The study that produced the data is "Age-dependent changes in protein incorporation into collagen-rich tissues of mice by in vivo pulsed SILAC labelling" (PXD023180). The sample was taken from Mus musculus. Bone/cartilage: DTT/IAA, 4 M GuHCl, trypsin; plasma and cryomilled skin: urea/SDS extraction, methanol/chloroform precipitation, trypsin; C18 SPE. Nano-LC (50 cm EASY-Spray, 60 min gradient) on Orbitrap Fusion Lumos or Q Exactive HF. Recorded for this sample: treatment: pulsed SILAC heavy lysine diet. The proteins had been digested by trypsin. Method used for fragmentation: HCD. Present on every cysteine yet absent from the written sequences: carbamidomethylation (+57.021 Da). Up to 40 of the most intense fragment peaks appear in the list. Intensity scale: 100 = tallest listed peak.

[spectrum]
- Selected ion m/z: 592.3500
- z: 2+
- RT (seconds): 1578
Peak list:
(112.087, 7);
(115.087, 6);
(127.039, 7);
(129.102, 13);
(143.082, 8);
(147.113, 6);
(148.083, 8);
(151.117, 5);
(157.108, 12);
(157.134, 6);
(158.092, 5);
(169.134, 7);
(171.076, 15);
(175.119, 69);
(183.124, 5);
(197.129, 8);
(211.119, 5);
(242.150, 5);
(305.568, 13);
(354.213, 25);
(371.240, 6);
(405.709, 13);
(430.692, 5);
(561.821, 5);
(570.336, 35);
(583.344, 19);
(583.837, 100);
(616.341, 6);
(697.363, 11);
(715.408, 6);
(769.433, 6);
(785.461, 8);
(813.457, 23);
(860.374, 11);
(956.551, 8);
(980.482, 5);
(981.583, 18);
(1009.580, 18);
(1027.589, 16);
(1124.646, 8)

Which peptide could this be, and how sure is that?
RALQVSGTPVR (99%)

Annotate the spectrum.
112.087: imm. R-NH3
157.108: y1-H2O
158.092: y1-NH3
169.134: PV-CO internal
175.119: y1
197.129: PV internal
211.119: b2-NH3
242.150: LQ internal
354.213: y3-NH3
371.240: y3
583.344: parent-H2O(2+)
583.837: parent-NH3(2+)
616.341: y6
715.408: y7
785.461: a8
813.457: b8
956.551: y9
981.583: a10
1009.580: b10
1027.589: y10

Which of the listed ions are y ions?
y1, y3, y6, y7, y9 and y10.